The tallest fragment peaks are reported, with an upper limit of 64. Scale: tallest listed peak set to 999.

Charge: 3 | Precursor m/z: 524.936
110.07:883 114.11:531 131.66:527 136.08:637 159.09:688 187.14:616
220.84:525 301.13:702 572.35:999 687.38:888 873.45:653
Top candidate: LTYHGQWDATRPK [90%]
Modified residues: none | Calculated mass: 1571.7845 Da | Share of listed intensity explained: 70% | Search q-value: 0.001 | Taxon: Chlamydomonas reinhardtii | Precursor neutral mass: 1571.786 Da
Peak assignments:
m/z 572.35: y5
m/z 687.38: y6
m/z 873.45: y7
m/z 187.14: a2
m/z 110.07: immonium H
m/z 136.08: immonium Y
m/z 159.09: immonium W

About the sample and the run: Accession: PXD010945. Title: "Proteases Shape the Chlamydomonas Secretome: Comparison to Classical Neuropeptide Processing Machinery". Source species: Chlamydomonas reinhardtii. Experimental condition: material: soluble secretome of mating gametes; extract: SDS-PAGE gel slice, tryptic digest. Proteins were cut into peptides with trypsin. Which instrument? Orbitrap Fusion.